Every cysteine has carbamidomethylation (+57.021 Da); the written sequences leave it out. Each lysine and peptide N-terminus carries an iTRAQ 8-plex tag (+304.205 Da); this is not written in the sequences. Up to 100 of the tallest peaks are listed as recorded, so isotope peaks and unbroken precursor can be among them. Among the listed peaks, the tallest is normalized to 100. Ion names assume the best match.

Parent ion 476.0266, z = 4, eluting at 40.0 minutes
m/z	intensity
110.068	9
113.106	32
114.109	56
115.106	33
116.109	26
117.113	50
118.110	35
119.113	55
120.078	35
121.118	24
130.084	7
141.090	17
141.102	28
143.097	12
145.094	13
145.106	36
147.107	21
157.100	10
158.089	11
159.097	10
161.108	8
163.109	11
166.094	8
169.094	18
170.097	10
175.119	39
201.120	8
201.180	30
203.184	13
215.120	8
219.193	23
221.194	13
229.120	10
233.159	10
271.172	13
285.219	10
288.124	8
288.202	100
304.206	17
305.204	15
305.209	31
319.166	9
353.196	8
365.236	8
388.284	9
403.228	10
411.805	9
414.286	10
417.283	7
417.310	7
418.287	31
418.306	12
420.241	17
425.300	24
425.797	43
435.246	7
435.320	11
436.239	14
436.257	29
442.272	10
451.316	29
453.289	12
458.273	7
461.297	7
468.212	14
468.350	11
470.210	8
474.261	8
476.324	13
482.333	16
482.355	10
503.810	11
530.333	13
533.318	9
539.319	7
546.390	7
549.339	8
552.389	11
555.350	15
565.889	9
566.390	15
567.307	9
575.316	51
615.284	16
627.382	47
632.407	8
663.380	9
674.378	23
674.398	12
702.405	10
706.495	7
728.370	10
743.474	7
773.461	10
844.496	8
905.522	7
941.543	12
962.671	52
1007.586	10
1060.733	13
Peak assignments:
- 451.32: y1+
- 436.26: b1+
- 549.34: b2+
- 663.38: b4+
- 905.52: b6-H2O+
- 113.11: tag reporter
- 114.11: tag reporter
- 115.11: tag reporter
- 116.11: tag reporter
- 117.11: tag reporter
- 118.11: tag reporter
- 119.11: tag reporter
- 121.12: tag reporter
Best match: MIGGLFIYNHK
Assignment confidence: 0.55
Also possible: LKEIDYQDLR 0.05
The fragments do not clearly separate these candidates.
Precursor neutral mass: 1900.077 Da
Further peaks fit a co-eluting peptide: LKLPAVVTADLR, 4+, precursor 476.81. Ions: y1+ 175.12, y2+ 288.20, y3+ 403.23, y5+ 575.32, y9+ 941.54, b4+ 1060.73

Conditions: The sample analysed here came from Mus musculus. An isogenic pair of normal and Ras-transformed NIH-3T3 mouse fibroblasts was used to test how three chemically different Hsp90 inhibitors (geldanamycin, PU-H71, pochoxime A) change the proteome, and whether transformed cells are more sensitive. Cells were treated at IC25 doses or with DMSO for 24 h, and the eight conditions were multiplexed with iTRAQ 8-plex in three biological experiments, each fractionated before LC-MS/MS. Experimental condition: material: cultured fibroblast cells; time: 24 h treatment; medium: DMEM with 10% fetal bovine serum; mixed in run: normal NIH-3T3 and Ras-transformed NIH-3T3 cells treated with vehicle (DMSO), geldanamycin, PU-H71 or pochoxime A. Protease used: trypsin. Spectrometer: TripleTOF 5600.